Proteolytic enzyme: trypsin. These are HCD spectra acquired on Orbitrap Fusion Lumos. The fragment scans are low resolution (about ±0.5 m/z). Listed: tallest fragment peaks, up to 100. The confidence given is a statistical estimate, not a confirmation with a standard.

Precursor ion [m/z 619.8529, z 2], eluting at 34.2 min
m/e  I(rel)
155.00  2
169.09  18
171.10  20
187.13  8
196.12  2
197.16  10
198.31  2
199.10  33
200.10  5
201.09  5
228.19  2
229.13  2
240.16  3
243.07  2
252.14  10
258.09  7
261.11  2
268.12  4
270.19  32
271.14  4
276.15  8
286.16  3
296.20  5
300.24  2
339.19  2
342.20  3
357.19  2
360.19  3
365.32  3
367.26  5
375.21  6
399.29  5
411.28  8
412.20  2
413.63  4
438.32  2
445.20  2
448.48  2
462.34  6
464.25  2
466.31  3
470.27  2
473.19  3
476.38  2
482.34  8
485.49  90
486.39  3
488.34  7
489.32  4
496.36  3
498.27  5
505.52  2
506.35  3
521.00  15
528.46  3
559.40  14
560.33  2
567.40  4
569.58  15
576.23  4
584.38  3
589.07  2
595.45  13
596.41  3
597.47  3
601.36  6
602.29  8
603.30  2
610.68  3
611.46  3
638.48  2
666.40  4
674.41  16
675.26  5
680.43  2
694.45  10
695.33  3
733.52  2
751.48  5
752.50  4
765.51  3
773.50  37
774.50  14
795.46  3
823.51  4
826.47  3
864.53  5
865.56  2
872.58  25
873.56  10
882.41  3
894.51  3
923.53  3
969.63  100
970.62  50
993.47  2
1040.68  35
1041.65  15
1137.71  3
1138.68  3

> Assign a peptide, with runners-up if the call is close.
TPAPVVDALVEK - 99%

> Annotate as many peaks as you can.
276.15 y2; 375.21 y3; 488.34 y4; 559.40 y5; 674.41 y6; 773.50 y7; 872.58 y8; 969.63 y9; 485.49 y9²⁺; 1040.68 y10; 521.00 y10²⁺; 1137.71 y11; 569.58 y11²⁺; 199.10 b2; 270.19 b3; 367.26 b4; 466.31 b5; 680.43 b7; 751.48 b8; 864.53 b9; 252.14 b3-H2O; 733.52 b8-H2O; 171.10 a2; 438.32 a5; 560.33 y5+i; 675.26 y6+i; 774.50 y7+i; 865.56 b9+i; 873.56 y8+i; 970.62 y9+i; 1041.65 y10+i

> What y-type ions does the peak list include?
y2, y3, y4, y5, y6, y7, y8, y9, y10 and y11.